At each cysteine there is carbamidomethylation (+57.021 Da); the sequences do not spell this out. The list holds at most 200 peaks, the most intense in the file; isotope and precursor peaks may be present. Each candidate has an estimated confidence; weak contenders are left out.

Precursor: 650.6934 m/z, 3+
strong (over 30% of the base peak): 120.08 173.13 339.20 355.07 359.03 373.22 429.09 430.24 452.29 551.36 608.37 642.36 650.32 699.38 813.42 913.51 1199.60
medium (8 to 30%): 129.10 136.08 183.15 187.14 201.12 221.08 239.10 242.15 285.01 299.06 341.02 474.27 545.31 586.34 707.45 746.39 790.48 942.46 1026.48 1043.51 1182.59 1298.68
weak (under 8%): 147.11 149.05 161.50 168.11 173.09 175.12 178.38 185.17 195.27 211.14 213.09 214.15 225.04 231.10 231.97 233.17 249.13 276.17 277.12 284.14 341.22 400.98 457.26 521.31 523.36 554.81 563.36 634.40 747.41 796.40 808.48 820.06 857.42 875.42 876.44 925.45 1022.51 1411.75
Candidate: TVPIQLVGVTENGPATPTR
Conf.: high, 99%
Alternative assignments: nothing close
Modified residues: none
Monoisotopic mass: 1949.0582 Da
Mass error: +0.1 ppm
Explained intensity: 52%
Bond coverage: 15 of 18
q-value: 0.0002
Protein: Sentrin-specific protease 1-like (LOC113493062, A0A7E5VED1)
Protein's organism: Trichoplusia ni
Observed mass: 1949.058 Da
Order not shown by the fragments: T1-V2, P3-Q5
Peaks accounted for: 175.12: y1, 276.17: y2, 373.22: y3, 474.27: y4, 545.31: y5, 642.36: y6, 699.38: y7, 813.42: y8, 942.46: y9, 1043.51: y10, 1199.60: y12, 1298.68: y13, 1411.75: y14, 201.12: b2, 808.48: b8, 796.40: y8-NH3, 925.45: y9-NH3, 1026.48: y10-NH3, 1182.59: y12-NH3, 521.31: b5-H2O, 634.40: b6-H2O, 790.48: b8-H2O, 173.13: a2, 173.09: internal AT, 183.15: internal PI-CO, 211.14: internal PI, 213.09: internal TE-H2O, 214.15: internal IQ-CO, 231.10: internal TE, 242.15: internal IQ, 339.20: internal PIQ, 341.22: internal QLV, 452.29: internal PIQL, 551.36: internal PIQLV, 608.37: internal PIQLVG

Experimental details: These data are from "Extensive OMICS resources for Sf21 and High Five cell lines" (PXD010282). Organisms in this study: Spodoptera frugiperda and Trichoplusia ni. Proteolysis: trypsin. These are deconvoluted peaks, so an ion of higher charge, the precursor included, can appear at its 1+ m/z.